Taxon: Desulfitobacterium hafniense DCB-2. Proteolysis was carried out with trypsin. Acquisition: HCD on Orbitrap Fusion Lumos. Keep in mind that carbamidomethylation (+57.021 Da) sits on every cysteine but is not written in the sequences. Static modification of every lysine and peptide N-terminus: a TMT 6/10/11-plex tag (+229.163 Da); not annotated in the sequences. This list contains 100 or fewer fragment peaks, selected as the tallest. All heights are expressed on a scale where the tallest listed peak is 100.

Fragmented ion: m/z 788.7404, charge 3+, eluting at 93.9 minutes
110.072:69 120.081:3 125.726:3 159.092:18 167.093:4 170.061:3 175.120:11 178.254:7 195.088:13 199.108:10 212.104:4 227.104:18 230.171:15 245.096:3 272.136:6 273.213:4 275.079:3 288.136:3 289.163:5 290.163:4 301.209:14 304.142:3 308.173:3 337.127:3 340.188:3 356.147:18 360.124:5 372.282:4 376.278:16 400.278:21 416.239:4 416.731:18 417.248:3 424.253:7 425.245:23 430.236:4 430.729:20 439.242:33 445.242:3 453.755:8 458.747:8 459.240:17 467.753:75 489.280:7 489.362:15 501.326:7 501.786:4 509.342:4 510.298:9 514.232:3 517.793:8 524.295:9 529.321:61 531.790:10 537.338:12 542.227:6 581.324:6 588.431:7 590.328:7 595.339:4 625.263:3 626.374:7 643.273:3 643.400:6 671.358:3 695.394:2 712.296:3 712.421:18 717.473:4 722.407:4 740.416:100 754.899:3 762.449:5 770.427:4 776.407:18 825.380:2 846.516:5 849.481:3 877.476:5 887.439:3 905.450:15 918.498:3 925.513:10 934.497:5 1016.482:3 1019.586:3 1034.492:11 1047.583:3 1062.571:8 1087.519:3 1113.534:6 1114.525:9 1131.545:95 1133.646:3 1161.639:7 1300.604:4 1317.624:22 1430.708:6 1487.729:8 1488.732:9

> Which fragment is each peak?
110.072 is imm. H, 159.092 is imm. W, 167.093 is int(HG-28), 175.120 is y1, 195.088 is int(HG), 199.108 is int(EP-28), 212.104 is int(PN), 227.104 is int(EP), 230.171 is intact tag, 272.136 is y2-17, 273.213 is a1, 288.136 is int(WT), 289.163 is y2, 301.209 is b1, 308.173 is int(HGL), 356.147 is int(PEE), 372.282 is a2, 400.278 is b2, 430.236 is b6-18^2, 430.729 is b6-17^2, 439.242 is b6^2, 458.747 is b7-18^2, 459.240 is b7-17^2, 467.753 is b7^2, 489.280 is y4, 501.326 is a3, 524.295 is b8^2, 529.321 is b3, 542.227 is int(WPEE), 590.328 is y5, 626.374 is b4, 643.273 is int(PEEWT), 712.421 is a5, 722.407 is b5-18, 740.416 is b5, 776.407 is y6, 849.481 is a6, 877.476 is b6, 887.439 is y7-18, 905.450 is y7, 934.497 is b7, 1016.482 is y8-18, 1019.586 is a8, 1034.492 is y8, 1047.583 is b8, 1113.534 is y9-18, 1114.525 is y9-17, 1131.545 is y9, 1300.604 is y10-17, 1317.624 is y10, 1430.708 is y11, 1487.729 is y12, 1488.732 is y12 iso1

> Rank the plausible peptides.
AVEPNHGLWPEEWTSINR (99%)